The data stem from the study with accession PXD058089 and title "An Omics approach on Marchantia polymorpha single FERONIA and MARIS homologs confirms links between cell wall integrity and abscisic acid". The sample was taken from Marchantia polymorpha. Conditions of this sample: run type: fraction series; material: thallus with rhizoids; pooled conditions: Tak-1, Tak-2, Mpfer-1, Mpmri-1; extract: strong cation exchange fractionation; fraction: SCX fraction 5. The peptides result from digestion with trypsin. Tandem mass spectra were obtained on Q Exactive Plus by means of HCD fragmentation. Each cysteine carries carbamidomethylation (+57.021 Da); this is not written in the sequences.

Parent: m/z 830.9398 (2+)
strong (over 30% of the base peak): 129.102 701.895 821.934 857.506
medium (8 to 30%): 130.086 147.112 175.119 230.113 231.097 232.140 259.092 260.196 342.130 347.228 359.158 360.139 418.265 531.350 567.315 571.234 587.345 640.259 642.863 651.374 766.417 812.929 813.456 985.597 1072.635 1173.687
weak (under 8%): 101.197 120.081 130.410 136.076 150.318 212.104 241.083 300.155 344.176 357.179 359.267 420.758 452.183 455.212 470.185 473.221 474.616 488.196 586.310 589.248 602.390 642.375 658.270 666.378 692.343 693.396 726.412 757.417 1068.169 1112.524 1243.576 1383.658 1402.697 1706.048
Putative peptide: EETQTSKPSAALASLK (prob. 99%)
Intensity explained: 75% | Bonds covered: 13 of 15 | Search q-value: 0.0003
Fragment annotation: 129.102 y1-H2O | 130.086 y1-NH3 | 147.112 y1 | 212.104 internal TQ-H2O | 230.113 internal TQ | 231.097 a2 | 241.083 b2-H2O | 259.092 b2 | 260.196 y2 | 342.130 b3-H2O | 347.228 y3 | 359.158 internal ETQ | 360.139 b3 | 418.265 y4 | 470.185 b4-H2O | 488.196 b4 | 531.350 y5 | 571.234 b5-H2O | 587.345 y12^2 | 589.248 b5 | 602.390 y6 | 642.375 y13-H2O^2 | 642.863 y13-NH3^2 | 651.374 y13^2 | 658.270 b6-H2O | 692.343 b14-H2O^2 | 701.895 y14^2 | 757.417 y15-H2O^2 | 766.417 y15^2 | 821.934 prec-H2O^2 | 857.506 y9 | 985.597 y10 | 1072.635 y11 | 1112.524 b11-H2O | 1173.687 y12 | 1383.658 b14-H2O